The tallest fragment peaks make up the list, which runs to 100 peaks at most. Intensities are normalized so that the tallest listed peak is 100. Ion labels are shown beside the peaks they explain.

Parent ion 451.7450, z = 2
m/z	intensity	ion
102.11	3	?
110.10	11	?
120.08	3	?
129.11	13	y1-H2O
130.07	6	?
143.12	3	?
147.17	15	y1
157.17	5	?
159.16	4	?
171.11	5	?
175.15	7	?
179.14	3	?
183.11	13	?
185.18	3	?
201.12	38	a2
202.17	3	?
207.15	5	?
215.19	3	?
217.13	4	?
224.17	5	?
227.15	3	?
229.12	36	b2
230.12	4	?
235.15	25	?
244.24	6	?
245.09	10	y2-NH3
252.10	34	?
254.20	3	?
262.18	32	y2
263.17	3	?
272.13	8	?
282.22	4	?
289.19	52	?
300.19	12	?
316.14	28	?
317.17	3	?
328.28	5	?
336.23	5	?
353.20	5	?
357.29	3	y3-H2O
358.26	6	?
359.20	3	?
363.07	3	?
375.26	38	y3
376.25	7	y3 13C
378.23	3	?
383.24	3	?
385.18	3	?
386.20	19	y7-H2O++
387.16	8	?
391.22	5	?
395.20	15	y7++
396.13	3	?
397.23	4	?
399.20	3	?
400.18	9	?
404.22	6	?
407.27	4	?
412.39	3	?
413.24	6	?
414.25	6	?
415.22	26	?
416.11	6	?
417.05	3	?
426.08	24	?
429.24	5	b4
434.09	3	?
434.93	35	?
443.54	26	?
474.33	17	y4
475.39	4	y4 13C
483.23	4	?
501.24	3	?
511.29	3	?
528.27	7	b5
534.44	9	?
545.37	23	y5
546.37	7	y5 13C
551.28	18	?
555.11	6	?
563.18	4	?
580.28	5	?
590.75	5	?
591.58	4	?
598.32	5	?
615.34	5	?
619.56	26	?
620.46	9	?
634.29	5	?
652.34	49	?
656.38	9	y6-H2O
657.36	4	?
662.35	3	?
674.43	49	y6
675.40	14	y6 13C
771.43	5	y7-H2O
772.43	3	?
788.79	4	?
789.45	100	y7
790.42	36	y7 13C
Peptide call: IDEAVIDK 0.99
Error: -0.2 ppm | Explained intensity: 43% | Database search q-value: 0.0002 | Residues whose order the peaks leave open: none

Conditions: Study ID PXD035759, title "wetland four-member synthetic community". Cell pellets lysed in SDS/DTT buffer at 60 °C, TCA/acetone precipitation, filter-aided sample preparation with Trypsin/LysC digestion; 2D-LC-MS/MS, label-free, on an Orbitrap instrument. Recorded for this sample: organism: Ruminiclostridium cellulolyticum + Desulfovibrio vulgaris + Methanospirillum hungatei + Methanosaeta concilii; strain: H10 + Hildenborough + JF-1 + GP6; material: cells (quad-culture cell pellet); medium: modified VM medium with 10 g/L cellulose. The digestion used trypsin. Data were collected with HCD fragmentation on LTQ Orbitrap Elite. Fragment masses are of low resolution, good to about 0.5 m/z.